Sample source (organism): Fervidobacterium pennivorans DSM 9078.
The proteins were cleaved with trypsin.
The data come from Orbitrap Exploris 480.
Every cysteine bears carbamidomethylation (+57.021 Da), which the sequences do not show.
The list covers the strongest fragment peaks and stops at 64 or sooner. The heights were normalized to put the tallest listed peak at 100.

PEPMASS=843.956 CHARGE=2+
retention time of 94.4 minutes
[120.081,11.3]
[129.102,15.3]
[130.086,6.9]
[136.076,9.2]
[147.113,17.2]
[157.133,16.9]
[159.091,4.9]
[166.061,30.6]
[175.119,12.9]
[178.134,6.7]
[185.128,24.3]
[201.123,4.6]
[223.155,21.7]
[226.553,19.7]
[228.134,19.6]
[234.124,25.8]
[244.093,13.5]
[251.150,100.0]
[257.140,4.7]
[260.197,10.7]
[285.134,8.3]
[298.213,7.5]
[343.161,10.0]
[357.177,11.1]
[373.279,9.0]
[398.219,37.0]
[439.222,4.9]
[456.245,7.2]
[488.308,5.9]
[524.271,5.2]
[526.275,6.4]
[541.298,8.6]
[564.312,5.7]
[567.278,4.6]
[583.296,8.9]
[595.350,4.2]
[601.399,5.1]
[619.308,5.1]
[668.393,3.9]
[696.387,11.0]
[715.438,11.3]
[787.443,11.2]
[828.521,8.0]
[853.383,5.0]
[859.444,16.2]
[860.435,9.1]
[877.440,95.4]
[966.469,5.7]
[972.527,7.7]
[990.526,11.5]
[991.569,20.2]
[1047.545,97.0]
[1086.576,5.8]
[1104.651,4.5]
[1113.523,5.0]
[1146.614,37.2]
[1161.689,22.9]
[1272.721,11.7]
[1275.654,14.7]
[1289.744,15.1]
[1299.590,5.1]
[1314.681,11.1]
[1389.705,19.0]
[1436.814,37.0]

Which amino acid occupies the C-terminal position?
R, that is, arginine.

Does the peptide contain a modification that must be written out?
No modification to report.

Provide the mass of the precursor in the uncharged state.
In daltons, 1685.897, from (m/z − 1.00728) × 2.

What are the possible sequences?
ALLNEVGLPSEFLER
Probability correct: 0.99

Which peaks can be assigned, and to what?
mz,ion
175.12,y1
564.31,y4
877.44,y7
439.22,y7++
990.53,y8
1047.55,y9
524.27,y9++
1146.61,y10
1275.65,y11
1389.71,y12
185.13,b2
298.21,b3
541.30,b5
157.13,a2
343.16,internal NEV
357.18,internal LNE
456.25,internal LNEV
120.08,imm F
Probably mixed in: WTVDAFLNSSFEGGR/2 at m/z 843.40, with y8 853.38, y9 966.47, y10 1113.52, y12 1299.59